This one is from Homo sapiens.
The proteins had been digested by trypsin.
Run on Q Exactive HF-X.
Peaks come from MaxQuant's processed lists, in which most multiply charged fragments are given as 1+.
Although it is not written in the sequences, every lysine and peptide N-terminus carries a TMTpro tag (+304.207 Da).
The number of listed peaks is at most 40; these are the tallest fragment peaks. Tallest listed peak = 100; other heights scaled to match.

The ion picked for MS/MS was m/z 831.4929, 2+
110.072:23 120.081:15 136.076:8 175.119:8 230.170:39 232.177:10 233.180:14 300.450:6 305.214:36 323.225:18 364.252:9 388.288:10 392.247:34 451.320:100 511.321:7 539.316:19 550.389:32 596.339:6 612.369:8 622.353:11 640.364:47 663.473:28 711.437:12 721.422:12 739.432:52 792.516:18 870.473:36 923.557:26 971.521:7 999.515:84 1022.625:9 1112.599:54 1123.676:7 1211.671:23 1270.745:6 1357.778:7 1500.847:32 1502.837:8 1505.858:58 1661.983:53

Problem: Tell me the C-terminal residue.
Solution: K = lysine.

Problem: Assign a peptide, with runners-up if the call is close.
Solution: SFTVMELVK (99%)

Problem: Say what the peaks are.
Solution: y1+ 451.320; y2+ 550.389; y3+ 663.473; y4+ 792.516; y5+ 923.557; y6+ 1022.625; y7+ 1123.676; y8+ 1270.745; b1+ 392.247; b2+ 539.316; b3+ 640.364; b4+ 739.432; b5+ 870.473; b6+ 999.515; b7+ 1112.599; b8+ 1211.671; b3-H2O+ 622.353; b4-H2O+ 721.422; a1+ 364.252; a2+ 511.321; a3+ 612.369; a4+ 711.437; a6+ 971.521; precursor+ 1661.983; immonium F 120.081; tag ion 305.214

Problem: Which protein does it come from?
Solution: Endoribonuclease LACTB2 (LACTB2, Q53H82), residues 235 to 243.